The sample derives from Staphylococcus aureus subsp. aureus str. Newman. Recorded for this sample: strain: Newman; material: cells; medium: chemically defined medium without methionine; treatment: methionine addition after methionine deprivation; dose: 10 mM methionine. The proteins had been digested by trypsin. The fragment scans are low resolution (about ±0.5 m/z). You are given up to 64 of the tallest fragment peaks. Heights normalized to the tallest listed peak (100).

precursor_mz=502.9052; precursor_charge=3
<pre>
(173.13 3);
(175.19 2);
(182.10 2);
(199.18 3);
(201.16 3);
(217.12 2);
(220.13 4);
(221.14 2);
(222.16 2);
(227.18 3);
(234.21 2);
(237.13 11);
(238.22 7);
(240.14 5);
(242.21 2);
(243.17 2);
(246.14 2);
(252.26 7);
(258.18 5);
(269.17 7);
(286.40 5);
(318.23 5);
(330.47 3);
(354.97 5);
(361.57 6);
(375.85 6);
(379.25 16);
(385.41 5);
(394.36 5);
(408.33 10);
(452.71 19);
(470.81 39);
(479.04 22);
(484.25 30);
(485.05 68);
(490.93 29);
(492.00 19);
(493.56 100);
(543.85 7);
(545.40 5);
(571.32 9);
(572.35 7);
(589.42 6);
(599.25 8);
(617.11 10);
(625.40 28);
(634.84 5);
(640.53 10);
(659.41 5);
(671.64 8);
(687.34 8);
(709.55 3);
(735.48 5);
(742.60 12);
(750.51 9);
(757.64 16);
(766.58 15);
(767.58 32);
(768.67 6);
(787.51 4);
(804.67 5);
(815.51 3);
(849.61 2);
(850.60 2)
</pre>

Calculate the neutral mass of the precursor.
The expression (m/z − 1.00728) × 3 evaluates to 1505.694 Da.

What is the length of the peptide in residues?
Its length is 12 residues.

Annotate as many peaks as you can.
{"y1": 175.19, "y5": 659.41, "y6": 787.51, "y6++": 394.36, "y8++": 479.04, "y9++": 543.85, "y10++": 625.40, "b2": 258.18, "b2-H2O": 240.14}

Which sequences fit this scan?
1. EKYEGIQSHMER [high, 99%]

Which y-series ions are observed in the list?
y1, y5, y6, y8, y9 and y10.

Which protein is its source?
Ribosomal protein L11 methyltransferase (prmA, A6QHC1), residues 277 to 288.

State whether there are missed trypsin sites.
After K2; 1 in total.

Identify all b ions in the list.
b2.